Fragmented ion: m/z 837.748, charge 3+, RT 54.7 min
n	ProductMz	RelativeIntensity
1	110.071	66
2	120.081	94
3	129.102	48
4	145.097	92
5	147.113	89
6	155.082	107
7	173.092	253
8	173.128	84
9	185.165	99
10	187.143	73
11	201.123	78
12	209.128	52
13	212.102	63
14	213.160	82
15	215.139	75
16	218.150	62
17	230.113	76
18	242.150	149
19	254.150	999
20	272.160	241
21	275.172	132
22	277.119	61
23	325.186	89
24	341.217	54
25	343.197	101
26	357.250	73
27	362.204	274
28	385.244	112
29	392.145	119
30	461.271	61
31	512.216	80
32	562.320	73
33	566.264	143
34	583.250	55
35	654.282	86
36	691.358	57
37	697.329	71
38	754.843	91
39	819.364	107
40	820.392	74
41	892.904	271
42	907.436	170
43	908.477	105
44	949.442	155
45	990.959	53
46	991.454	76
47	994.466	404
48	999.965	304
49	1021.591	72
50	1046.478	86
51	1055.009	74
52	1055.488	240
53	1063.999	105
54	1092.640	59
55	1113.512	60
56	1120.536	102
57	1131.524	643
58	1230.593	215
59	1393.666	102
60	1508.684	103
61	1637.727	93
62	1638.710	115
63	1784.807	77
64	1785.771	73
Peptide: ATVLQTLFEDYVHSSEETVSGAK - 0.99
Modified residues: none; Elemental formula: C110H171N27O40; Share of listed intensity explained: 88%; Cleavages seen: 20 of 22; Species: Bos taurus; Neutral mass: 2510.222 Da
Interpreted peaks:
147.113,y1
218.150,y2
275.172,y3
362.204,y4
461.271,y5
562.320,y6
691.358,y7
907.436,y9
994.466,y10
1131.524,y11
566.264,y11++
1230.593,y12
1393.666,y13
697.329,y13++
1508.684,y14
754.843,y14++
1637.727,y15
819.364,y15++
1784.807,y16
892.904,y16++
949.442,y17++
999.965,y18++
1063.999,y19++
1120.536,y20++
173.092,b2
272.160,b3
385.244,b4
129.102,y1-H2O
201.123,y2-NH3
1113.512,y11-H2O
990.959,y18-H2O++
991.454,y18-NH3++
1055.488,y19-NH3++
155.082,b2-H2O
254.150,b3-H2O
145.097,a2
357.250,a4
185.165,int(VL-CO)
187.143,int(TL-CO)
212.102,int(QT-H2O)
213.160,int(VL)
215.139,int(TL)
230.113,int(QT)
242.150,int(LQ)
277.119,int(FE)
325.186,int(LQT-H2O)
341.217,int(VLQ)
343.197,int(LQT)
392.145,int(FED)
110.071,imm. H
120.081,imm. F

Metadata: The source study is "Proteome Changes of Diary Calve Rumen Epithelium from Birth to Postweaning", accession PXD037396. The sample analysed here came from Bos taurus. Experimental condition: strain: Holstein; material: rumen epithelium. The sample was digested using trypsin. Instrument: Q Exactive HF (fragmentation by HCD).